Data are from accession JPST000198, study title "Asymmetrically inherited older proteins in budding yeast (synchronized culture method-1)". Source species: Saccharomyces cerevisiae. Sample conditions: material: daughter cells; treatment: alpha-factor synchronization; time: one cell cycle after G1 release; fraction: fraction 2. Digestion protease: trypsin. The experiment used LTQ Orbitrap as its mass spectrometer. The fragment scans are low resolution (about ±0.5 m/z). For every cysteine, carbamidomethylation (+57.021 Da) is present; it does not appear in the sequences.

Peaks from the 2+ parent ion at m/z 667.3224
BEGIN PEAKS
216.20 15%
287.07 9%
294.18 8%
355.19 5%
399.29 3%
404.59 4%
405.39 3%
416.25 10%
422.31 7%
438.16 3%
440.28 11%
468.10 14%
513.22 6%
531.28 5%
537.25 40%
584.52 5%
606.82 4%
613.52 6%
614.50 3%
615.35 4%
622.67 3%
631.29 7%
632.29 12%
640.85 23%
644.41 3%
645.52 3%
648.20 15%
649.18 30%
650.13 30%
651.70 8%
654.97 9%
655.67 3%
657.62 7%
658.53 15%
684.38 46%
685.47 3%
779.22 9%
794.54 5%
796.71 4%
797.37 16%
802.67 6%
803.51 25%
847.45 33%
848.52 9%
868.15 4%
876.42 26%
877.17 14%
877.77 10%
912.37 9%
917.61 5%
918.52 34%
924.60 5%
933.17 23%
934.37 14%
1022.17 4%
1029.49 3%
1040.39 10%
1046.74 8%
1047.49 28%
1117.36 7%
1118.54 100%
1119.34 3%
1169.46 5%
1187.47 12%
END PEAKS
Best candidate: SQAEDLFDQFK(+6)
Reliability: 99%
Mods: a heavy SILAC label on K11 | Error: +0.7 ppm | Share of listed intensity explained: 31% | Backbone bonds with an ion: 5 of 10 | Protein match: ADP-ribosylation factor GTPase-activating protein GLO3 (GLO3, P38682) | Stretches of unproven order: S1-Q2, F7-K11
Fragment ions:
- 1118.54: y9
- 918.52: y7
- 1047.49: y8
- 803.51: y6
- 216.20: b2
- 658.53: prec-H2O++
- 416.25: b4
- 287.07: b3
- 513.22: b5-H2O
- 531.28: b5
- 644.41: b6
- 1029.49: y8-H2O
- 399.29: b4-NH3